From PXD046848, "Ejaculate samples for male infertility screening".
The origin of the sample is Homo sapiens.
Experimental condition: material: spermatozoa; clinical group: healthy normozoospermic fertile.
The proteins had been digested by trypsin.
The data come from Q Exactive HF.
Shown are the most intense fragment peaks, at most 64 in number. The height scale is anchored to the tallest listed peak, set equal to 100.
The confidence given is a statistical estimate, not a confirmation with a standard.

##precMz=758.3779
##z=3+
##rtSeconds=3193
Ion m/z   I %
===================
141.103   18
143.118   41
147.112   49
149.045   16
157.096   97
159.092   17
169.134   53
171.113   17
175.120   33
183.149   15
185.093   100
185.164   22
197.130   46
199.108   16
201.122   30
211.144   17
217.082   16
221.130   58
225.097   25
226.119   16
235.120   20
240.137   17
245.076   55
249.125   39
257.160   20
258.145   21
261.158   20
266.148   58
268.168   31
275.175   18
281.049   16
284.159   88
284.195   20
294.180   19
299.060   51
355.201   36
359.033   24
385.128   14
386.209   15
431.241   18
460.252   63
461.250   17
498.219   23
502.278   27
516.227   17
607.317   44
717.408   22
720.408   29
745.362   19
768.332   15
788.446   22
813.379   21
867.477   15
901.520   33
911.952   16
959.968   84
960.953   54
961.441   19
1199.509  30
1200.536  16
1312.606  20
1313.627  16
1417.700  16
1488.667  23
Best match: SPVAPPVHAQDC[+57.0215]FFLFGQQK, 99%
Mass error: +0.9 ppm | Bond coverage: 11 of 19 | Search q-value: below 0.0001 | Source protein: Uncharacterized protein C1orf202 (C1orf202, A0A1W2PPE3) | Location: 162-181 | Species: Homo sapiens
Assignments:
y1 147.112
a2 157.096
b2 185.093
y2-H2O 257.160
y2-NH3 258.145
b3-H2O 266.148
int(PVA) 268.168
y2 275.175
b3 284.159
int(PPV) 294.180
b4 355.201
y3-NH3 386.209
int(PPVH) 431.241
y4 460.252
int(PPVHA) 502.278
y5 607.317
y6 720.408
y13^2 813.379
y7 867.477
y16^2 959.968
y12 1488.667